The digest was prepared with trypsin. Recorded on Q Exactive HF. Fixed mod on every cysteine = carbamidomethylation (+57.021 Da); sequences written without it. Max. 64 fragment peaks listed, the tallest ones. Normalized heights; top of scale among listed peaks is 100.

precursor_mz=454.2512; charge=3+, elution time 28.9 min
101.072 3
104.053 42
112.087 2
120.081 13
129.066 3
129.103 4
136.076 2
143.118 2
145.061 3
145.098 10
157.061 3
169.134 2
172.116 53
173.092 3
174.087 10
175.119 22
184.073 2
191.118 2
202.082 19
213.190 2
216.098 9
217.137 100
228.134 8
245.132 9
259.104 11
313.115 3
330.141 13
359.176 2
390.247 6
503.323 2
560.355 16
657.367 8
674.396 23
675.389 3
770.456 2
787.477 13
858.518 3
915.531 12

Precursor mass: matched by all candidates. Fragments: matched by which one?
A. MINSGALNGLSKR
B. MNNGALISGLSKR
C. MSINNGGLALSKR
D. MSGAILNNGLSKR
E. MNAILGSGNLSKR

A.

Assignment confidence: very high
Ion assignments: [(217.137, "a2"), (104.053, "immonium M"), (674.396, "y6"), (175.119, "y1"), (202.082, "internal NS"), (560.355, "y5"), (330.141, "internal NSGA"), (787.477, "y7"), (915.531, "y9"), (259.104, "internal NSG"), (174.087, "internal NS-CO"), (245.132, "b2"), (216.098, "internal SGA"), (228.134, "internal IN"), (657.367, "y6-NH3"), (390.247, "y3"), (129.066, "internal GA"), (101.072, "internal GA-CO"), (858.518, "y8"), (145.061, "internal SG"), (112.087, "immonium R-NH3"), (359.176, "b3"), (770.456, "y7-NH3"), (184.073, "internal NS-H2O")]